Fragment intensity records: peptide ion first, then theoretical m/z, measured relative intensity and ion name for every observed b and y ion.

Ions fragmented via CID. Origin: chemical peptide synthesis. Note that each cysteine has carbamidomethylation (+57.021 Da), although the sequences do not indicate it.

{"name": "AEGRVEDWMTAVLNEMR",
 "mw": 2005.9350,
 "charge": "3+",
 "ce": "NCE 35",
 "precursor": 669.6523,
 "x": [1345.6205, 1246.5521, 1175.5150, 1074.4673, 1064.5227, 943.4268, 933.4822, 916.9189, 903.9349, 851.3987, 832.4346, 786.8774, 761.3975, 757.3475, 747.8394, 729.8559, 673.3139, 662.3290, 642.3206, 625.8046, 623.7797, 588.2611, 549.2449, 537.7373, 532.7650, 513.2780, 472.2170, 467.2448, 435.2020, 416.7209, 414.2096, 381.2024, 306.1594, 201.0870],
 "rel_int": [100, 400, 200, 1200, 200, 1100, 2000, 1000, 800, 2500, 2100, 1100, 5200, 1200, 100, 6802, 600, 7598, 1000, 400, 5098, 2400, 10000, 2300, 1200, 300, 500, 1200, 1100, 200, 200, 300, 1300, 200],
 "annotation": ["b12", "b11", "b10", "b9", "y9", "b8", "y8", "b16(2+)", "y15(2+)", "b15(2+)", "y7", "b14(2+)", "y6", "b7", "y12(2+)", "b13(2+)", "b12(2+)", "y5", "b6", "y10(2+)", "b11(2+)", "b10(2+)", "y4", "b9(2+)", "y9(2+)", "b5", "b8(2+)", "y8(2+)", "y3", "y7(2+)", "b4", "y6(2+)", "y2", "b2"]}

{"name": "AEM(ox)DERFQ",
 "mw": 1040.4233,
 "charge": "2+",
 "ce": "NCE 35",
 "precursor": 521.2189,
 "x": [895.3615, 841.3509, 748.2930, 694.3155, 592.1919, 579.2885, 485.7004, 463.1493, 450.2459, 448.1844, 421.1791, 348.1224, 294.1448, 201.0870],
 "rel_int": [3701, 4299, 2700, 4199, 600, 1600, 800, 1000, 2300, 700, 10000, 1000, 1899, 1700],
 "annotation": ["b7", "y6", "b6", "y5", "b5", "y4", "y7(2+)", "b4", "y3", "b7(2+)", "y6(2+)", "b3", "y2", "b2"]}

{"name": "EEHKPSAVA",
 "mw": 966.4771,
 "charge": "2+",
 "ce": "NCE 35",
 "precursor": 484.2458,
 "x": [878.4366, 838.4418, 779.3682, 709.3992, 708.3311, 572.3402, 524.2463, 444.2453, 439.7220, 419.7245, 396.1514, 390.1878, 355.2032, 347.1925, 311.1532, 286.6738, 260.1605, 259.0925, 189.1234],
 "rel_int": [215, 107, 430, 2151, 968, 1613, 753, 3440, 10000, 968, 968, 1827, 7852, 323, 323, 323, 215, 538, 1398],
 "annotation": ["b8", "y8", "b7", "y7", "b6", "y6", "b4", "y5", "b8(2+)", "y8(2+)", "b3", "b7(2+)", "y7(2+)", "y4", "b5(2+)", "y6(2+)", "y3", "b2", "y2"]}

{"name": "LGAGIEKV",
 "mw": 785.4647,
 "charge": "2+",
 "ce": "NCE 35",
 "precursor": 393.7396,
 "x": [673.3879, 669.3930, 616.3665, 545.3293, 541.2980, 488.3079, 412.2554, 375.2238, 337.1976, 335.2001, 308.6869, 299.1714, 246.1812, 242.1499, 171.1128, 118.0863],
 "rel_int": [7500, 4700, 10000, 7202, 2300, 2000, 2300, 4399, 200, 1600, 2000, 1500, 1700, 2500, 7100, 800],
 "annotation": ["y7", "b7", "y6", "y5", "b6", "y4", "b5", "y3", "y7(2+)", "b7(2+)", "y6(2+)", "b4", "y2", "b3", "b2", "y1"]}

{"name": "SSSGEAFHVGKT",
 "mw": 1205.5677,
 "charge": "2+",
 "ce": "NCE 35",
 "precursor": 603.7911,
 "x": [1119.5430, 1087.5167, 1032.5109, 959.4218, 945.4789, 902.4003, 888.4574, 803.3318, 759.4148, 688.3777, 666.2729, 560.2751, 544.2620, 541.3093, 519.2045, 516.7591, 480.2145, 473.2431, 451.7038, 448.1674, 444.7323, 404.2504, 402.1696, 380.2110, 344.6925, 319.1248, 305.1819, 262.1034, 248.1605, 175.0713],
 "rel_int": [200, 600, 2300, 2800, 2800, 9102, 1400, 4500, 4700, 3899, 800, 3999, 9902, 5400, 1000, 10000, 500, 2500, 200, 3000, 500, 3101, 300, 200, 500, 300, 3201, 100, 800, 200],
 "annotation": ["y11", "b11", "y10", "b10", "y9", "b9", "y8", "b8", "y7", "y6", "b7", "y11(2+)", "b11(2+)", "y5", "b6", "y10(2+)", "b10(2+)", "y9(2+)", "b9(2+)", "b5", "y8(2+)", "y4", "b8(2+)", "y7(2+)", "y6(2+)", "b4", "y3", "b3", "y2", "b2"]}

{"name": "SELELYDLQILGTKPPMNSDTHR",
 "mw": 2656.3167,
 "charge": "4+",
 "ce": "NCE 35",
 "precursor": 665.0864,
 "x": [1204.6096, 1100.0649, 1091.5255, 1054.4735, 1043.5229, 963.4670, 961.9913, 957.4207, 904.4778, 860.3679, 850.3829, 847.9358, 814.4213, 802.4325, 783.9065, 776.7266, 735.3560, 733.7124, 729.3275, 727.3644, 696.0177, 670.8224, 642.3117, 615.2845, 603.3210, 591.7878, 572.2926, 565.6263, 528.2525, 527.7404, 522.9401, 485.2454, 479.2140, 459.2086, 447.5507, 413.2256, 330.1660, 217.0819],
 "rel_int": [700, 200, 900, 800, 200, 200, 100, 200, 100, 100, 300, 400, 10000, 100, 1400, 4800, 600, 5098, 300, 3999, 5698, 1801, 2000, 200, 700, 700, 900, 200, 900, 1500, 500, 700, 300, 700, 200, 200, 500, 500],
 "annotation": ["b10", "y19(2+)", "b9", "y9", "y18(2+)", "b8", "y17(2+)", "y8", "y16(2+)", "y7", "b7", "y15(2+)", "y21(3+)", "b14(2+)", "y14(2+)", "y20(3+)", "b6", "y19(3+)", "y6", "y13(2+)", "y18(3+)", "y12(2+)", "y11(2+)", "y5", "y16(3+)", "y10(2+)", "b5", "y15(3+)", "y4", "y9(2+)", "y14(3+)", "y13(3+)", "y8(2+)", "b4", "y12(3+)", "y3", "b3", "b2"]}

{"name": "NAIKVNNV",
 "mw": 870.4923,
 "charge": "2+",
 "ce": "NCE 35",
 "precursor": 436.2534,
 "x": [757.4567, 754.4206, 686.4196, 640.3777, 573.3355, 526.3348, 445.2405, 427.2664, 379.2320, 377.7140, 346.1721, 343.7134, 299.1714, 232.1292, 186.0873],
 "rel_int": [200, 1400, 10000, 800, 6401, 300, 200, 2300, 700, 3899, 300, 100, 4199, 500, 3501],
 "annotation": ["y7", "b7", "y6", "b6", "y5", "b5", "y4", "b4", "y7(2+)", "b7(2+)", "y3", "y6(2+)", "b3", "y2", "b2"]}